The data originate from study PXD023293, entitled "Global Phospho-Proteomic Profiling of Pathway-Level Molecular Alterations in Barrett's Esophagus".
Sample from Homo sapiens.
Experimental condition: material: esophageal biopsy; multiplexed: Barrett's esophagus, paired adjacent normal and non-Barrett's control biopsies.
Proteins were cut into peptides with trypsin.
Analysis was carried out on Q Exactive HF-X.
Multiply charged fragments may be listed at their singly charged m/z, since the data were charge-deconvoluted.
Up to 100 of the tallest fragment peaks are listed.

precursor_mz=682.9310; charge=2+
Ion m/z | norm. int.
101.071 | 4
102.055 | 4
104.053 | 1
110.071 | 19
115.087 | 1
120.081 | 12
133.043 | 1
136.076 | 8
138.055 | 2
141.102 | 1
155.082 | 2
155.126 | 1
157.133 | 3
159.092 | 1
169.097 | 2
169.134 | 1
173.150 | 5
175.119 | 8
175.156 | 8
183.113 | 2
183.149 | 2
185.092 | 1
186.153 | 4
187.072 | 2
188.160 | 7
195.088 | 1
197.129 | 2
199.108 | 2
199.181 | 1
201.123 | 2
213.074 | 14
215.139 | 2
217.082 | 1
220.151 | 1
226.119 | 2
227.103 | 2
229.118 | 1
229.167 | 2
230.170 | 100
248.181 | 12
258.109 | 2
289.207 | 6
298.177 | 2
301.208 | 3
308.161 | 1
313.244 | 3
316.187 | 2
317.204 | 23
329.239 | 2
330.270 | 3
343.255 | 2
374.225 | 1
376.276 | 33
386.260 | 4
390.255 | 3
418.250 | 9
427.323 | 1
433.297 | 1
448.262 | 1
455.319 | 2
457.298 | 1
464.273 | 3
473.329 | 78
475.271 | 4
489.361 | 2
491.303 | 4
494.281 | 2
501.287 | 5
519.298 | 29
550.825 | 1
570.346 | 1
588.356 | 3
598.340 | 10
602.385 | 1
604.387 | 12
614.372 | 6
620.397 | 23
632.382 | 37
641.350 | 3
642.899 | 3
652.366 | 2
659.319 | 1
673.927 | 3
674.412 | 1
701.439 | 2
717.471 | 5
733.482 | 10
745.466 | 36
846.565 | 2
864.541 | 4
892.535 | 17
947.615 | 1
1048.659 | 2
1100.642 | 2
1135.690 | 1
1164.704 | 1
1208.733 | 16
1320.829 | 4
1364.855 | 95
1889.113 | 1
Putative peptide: (tmt)-STTIIFPK(tmt)
Confidence: 99%
Lower-ranked matches: none close
Monoisotopic mass: 1363.8481 Da
Error: -0.5 ppm
Backbone bonds with an ion: 7 of 7
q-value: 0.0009
Protein: Refilin-A (RFLNA, Q6ZTI6)
Taxon: Homo sapiens
Observed mass: 1363.847 Da
Order not shown by the fragments: none
Peak identities: imm. F 120.081, int(TI-H2O) 197.129, int(TI) 215.139, cleaved tag 230.170, a1 289.207, int(TTI-H2O) 298.177, int(TTI) 316.187, b1 317.204, y1 376.276, a2 390.255, b2 418.250, y2-H2O 455.319, y2 473.329, a3 491.303, b3-H2O 501.287, b3 519.298, y3-H2O 602.385, a4 604.387, b4-H2O 614.372, y3 620.397, b4 632.382, precursor-H2O(2+) 673.927, precursor-NH3(2+) 674.412, a5 717.471, y4 733.482, b5 745.466, y5 846.565, a6 864.541, b6 892.535, y6 947.615, y7 1048.659, precursor 1364.855